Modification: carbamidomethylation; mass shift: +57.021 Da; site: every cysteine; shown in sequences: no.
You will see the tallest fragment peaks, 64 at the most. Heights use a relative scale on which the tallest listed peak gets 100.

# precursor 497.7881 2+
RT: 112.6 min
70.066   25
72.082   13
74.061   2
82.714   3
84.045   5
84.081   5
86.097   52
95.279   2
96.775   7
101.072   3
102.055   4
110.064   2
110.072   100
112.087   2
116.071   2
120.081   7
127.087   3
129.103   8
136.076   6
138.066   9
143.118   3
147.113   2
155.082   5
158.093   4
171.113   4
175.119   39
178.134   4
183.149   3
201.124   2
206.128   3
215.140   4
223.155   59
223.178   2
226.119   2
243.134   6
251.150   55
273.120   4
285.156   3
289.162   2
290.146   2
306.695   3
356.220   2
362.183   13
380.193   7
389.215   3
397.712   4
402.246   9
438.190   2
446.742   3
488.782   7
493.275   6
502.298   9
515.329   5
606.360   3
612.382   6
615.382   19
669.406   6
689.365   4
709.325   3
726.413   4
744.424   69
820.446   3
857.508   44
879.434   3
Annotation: {"V immonium": 72.082, "E-H2O immonium": 84.045, "L/I immonium": 86.097, "E immonium": 102.055, "H immonium": 110.072, "R-NH3 immonium": 112.087, "y_1-NH3+": 158.093, "y_1+": 175.119, "internal LE-CO": 215.140, "a_2+": 223.155, "internal LE": 243.134, "b_2+": 251.150, "y_2-NH3+": 273.120, "y_2+": 290.146, "internal LEI": 356.220, "b_3-H2O+": 362.183, "b_3+": 380.193, "y_3+": 389.215, "p-H2O++": 488.782, "b_4+": 493.275, "y_4+": 502.298, "b_5+": 606.360, "y_5+": 615.382, "y_6-H2O+": 726.413, "y_6+": 744.424, "y_7+": 857.508}
Leading candidate: HLEILVDR (very high)
Chemical formula: C44H75N13O13
Precursor mass error: +0.9 ppm
Share of listed intensity explained: 76%
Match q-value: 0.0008
Precursor neutral mass: 993.562 Da
Specificity: one end was not made by the enzyme
Order not shown by the fragments: none

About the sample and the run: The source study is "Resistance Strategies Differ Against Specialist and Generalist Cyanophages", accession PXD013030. Recorded for this sample: organism: Synechococcus; treatment: cyanophage infection. The protein sample was treated with trypsin for digestion. Which instrument and fragmentation? Q Exactive and HCD.